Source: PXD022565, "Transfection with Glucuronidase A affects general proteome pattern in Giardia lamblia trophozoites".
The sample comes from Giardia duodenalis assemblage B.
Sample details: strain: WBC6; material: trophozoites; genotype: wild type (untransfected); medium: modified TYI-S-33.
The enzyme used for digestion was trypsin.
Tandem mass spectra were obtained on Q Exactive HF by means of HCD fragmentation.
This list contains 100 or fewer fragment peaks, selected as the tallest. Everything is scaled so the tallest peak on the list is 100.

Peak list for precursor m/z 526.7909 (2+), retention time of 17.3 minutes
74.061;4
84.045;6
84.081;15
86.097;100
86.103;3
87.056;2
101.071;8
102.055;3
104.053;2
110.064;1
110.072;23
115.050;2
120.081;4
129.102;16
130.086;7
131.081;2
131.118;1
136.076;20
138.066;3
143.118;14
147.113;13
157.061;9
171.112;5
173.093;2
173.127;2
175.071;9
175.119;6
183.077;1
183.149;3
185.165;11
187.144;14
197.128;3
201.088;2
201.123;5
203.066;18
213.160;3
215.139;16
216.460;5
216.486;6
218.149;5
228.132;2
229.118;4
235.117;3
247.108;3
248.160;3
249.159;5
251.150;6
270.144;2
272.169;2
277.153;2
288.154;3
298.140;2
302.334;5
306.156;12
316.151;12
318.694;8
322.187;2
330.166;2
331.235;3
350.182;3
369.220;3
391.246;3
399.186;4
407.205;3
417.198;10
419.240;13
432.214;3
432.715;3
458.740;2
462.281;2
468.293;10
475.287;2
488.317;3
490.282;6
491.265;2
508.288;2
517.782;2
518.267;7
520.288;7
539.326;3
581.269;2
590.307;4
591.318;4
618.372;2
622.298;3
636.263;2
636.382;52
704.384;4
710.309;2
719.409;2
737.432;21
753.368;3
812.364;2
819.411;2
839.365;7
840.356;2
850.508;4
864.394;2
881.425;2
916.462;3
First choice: SDITPAHIAK [99%]
PTMs: none
Calculated monoisotopic mass: 1051.5662 Da
Mass error: +1.0 ppm
Explained intensity: 65%
Observed mass: 1051.567 Da
Order taken from the database: S1-D2
Ion assignments: 147.11: y1 | 218.15: y2 | 331.24: y3 | 468.29: y4 | 539.33: y5 | 636.38: y6 | 318.69: y6²⁺ | 737.43: y7 | 369.22: y7²⁺ | 850.51: y8 | 203.07: b2 | 316.15: b3 | 417.20: b4 | 129.10: y1-H2O | 130.09: y1-NH3 | 201.12: y2-NH3 | 719.41: y7-H2O | 298.14: b3-H2O | 399.19: b4-H2O | 175.07: a2 | 288.15: a3 | 517.78: prec-H2O²⁺ | 518.27: prec-NH3²⁺ | 187.14: int(IT-CO) | 197.13: int(IT-H2O) | 215.14: int(IT) | 229.12: int(DI) | 251.15: int(HI) | 270.14: int(TPA) | 306.16: int(PAH) | 322.19: int(AHI) | 330.17: int(DIT) | 407.21: int(TPAH) | 419.24: int(PAHI) | 74.06: imm. T | 84.08: imm. K-NH3 | 86.10: imm. L/I | 110.07: imm. H